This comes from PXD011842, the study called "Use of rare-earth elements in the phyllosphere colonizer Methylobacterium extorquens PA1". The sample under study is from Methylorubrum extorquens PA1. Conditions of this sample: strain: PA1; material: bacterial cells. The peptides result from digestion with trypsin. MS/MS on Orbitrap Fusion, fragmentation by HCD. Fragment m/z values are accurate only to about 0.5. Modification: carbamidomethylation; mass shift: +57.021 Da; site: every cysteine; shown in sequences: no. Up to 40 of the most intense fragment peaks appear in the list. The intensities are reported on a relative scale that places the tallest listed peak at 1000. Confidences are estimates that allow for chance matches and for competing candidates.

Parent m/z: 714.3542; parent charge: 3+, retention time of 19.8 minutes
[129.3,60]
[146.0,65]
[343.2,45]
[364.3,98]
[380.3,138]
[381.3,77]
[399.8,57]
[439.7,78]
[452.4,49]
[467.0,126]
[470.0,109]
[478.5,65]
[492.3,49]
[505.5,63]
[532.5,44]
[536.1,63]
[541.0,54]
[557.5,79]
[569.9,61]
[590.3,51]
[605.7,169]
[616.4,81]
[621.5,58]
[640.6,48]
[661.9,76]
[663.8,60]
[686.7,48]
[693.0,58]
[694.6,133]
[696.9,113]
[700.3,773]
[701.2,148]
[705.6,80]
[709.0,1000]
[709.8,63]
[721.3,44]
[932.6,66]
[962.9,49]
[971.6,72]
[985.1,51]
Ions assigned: 932.6 = y10 | 467.0 = y10++ | 971.6 = y20++ | 505.5 = b9++ | 541.0 = b10++ | 605.7 = b11++ | 470.0 = b8++ or b13+++
Top hit: (carb)-RPQGARNDAAEPTASGSGTVR
Match probability: 35%
Alternative assignments: -
Observed mass: 2140.041 Da